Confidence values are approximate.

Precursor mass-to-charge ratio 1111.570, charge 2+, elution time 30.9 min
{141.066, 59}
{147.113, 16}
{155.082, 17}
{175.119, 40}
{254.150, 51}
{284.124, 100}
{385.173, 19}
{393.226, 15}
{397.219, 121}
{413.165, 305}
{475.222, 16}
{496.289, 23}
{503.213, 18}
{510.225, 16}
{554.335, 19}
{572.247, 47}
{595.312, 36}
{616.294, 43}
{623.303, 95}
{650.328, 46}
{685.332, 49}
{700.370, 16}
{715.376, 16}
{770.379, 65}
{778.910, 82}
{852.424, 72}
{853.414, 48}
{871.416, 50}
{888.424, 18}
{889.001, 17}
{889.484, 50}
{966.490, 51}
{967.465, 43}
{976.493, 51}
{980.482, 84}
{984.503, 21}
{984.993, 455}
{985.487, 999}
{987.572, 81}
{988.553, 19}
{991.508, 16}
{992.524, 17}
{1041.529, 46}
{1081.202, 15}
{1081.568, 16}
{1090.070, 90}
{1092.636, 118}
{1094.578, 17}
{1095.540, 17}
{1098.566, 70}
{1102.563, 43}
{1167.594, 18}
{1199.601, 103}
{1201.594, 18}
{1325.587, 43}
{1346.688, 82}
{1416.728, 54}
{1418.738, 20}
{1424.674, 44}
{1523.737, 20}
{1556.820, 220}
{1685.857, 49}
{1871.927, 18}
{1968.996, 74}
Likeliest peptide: [Carbamyl]-PLPGEEPLFTIPHTQEAFR [confident]
Protein: Tyrosine-protein kinase BAZ1B (BAZ1B, Q9UIG0)
Protein positions: 15-33
Organism: Homo sapiens
Residues the ladder does not order: G4-E5, P7-L8, H13-T14, Q15-E16, A17-F18
Explained peaks: b1 = 141.066, internal-PG = 155.082, y1 = 175.119, b2 = 254.150, internal-PGE = 284.124, y3 = 393.226, internal-PGEE = 413.165, internal-PGEEPL = 623.303, y5 = 650.328, y13²⁺ = 778.910, y7-NH3 = 871.416, y7 = 888.424, y8-H2O = 967.465, y17-NH3²⁺ = 976.493, y17²⁺ = 984.993, y8 = 985.487, y18²⁺ = 1041.529, y9 = 1098.566, precursor-H2O²⁺ = 1102.563, y10 = 1199.601, y11 = 1346.688, y13 = 1556.820, y14 = 1685.857, y16 = 1871.927, y17 = 1968.996

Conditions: The sample analysed here came from Homo sapiens. The sample: run type: fraction series; strain: HEK293; material: cells; fraction: 06. enzyme=trypsin. Fragmented using HCD.